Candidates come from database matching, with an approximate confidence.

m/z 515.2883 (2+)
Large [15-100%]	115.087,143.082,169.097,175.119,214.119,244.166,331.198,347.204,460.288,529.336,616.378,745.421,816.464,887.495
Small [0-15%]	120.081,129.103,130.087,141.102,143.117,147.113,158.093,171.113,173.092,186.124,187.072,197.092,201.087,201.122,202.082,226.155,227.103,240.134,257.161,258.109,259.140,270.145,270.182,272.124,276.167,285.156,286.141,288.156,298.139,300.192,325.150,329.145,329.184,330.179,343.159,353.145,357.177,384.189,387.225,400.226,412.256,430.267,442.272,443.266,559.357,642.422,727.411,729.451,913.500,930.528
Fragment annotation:
a2	115.087
b2	143.082
y1-NH3	158.093
internal AT	173.092
y1	175.119
a3	186.124
internal EG	187.072
internal AE	201.087
b3	214.119
a4	257.161
internal AEG	258.109
y2-NH3	259.140
internal GVL	270.182
internal AAE	272.124
y2	276.167
b4	285.156
internal EGV	286.141
internal AAEG	329.145
y3-NH3	330.179
internal AAAE	343.159
y3	347.204
internal AEGV	357.177
y4-NH3	443.266
y4	460.288
y5	559.357
y6	616.378
y7-H2O	727.411
y7	745.421
y8	816.464
y9	887.495
Likeliest peptide: AAAAEGVLATR, 0.99
Chemical formula: C43H76N14O15 | Theoretical neutral mass: 1028.5615 Da | Neutral mass: 1028.562 Da | Order taken from the database: none

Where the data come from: Sample conditions: run type: standard. Spectra were acquired by HCD fragmentation. Source: synthetic peptides.